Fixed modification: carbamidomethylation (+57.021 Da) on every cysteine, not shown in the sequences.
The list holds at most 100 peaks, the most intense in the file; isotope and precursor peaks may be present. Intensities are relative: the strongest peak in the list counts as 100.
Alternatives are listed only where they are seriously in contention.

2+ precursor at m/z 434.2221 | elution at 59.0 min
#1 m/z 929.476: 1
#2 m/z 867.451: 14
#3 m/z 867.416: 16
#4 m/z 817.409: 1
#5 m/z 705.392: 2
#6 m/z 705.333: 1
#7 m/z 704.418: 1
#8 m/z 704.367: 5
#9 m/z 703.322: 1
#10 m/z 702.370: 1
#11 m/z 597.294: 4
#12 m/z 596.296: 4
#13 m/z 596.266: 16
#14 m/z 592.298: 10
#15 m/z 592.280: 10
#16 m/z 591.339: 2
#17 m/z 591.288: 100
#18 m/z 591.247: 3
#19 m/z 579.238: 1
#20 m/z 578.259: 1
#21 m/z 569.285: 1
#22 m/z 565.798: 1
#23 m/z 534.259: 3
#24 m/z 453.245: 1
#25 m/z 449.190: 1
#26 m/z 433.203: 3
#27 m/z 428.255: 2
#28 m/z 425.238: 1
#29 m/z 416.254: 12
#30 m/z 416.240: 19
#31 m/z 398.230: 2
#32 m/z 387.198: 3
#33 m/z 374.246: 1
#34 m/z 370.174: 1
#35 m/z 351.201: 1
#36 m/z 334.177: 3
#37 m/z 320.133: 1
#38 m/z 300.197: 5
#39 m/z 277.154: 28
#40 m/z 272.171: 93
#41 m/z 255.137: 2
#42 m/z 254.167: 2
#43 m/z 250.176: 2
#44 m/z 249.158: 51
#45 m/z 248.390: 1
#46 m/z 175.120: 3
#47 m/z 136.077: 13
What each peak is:
175.12  y1+ +R
272.17  y2+ +P
387.20  y3+ +D
534.26  y4+ +F
591.29  y5+ +G
704.37  y6+ +I
277.15  b2+ +YI
334.18  b3+ +G
596.27  b5+ +FD
370.17  y3-NH3+
578.26  b5-H2O+
249.16  a2+
136.08  imm Y
Interpretation: YIGFDPR
Confidence: 99%
Close rivals: nothing close
Molecular formula: C41H58N10O11 | Theoretical neutral mass: 866.4287 Da | Error: +1.1 ppm | Matched intensity: 71% | Backbone bonds with an ion: 6 of 6 | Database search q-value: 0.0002 | Species: Fasciola hepatica

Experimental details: The sample under study is from Fasciola hepatica. Sample conditions: material: extracellular vesicles from excretory-secretory products; time: adult stage, 5 h culture; extract: gravity flow dialysis isolation. Cleavage enzyme: trypsin.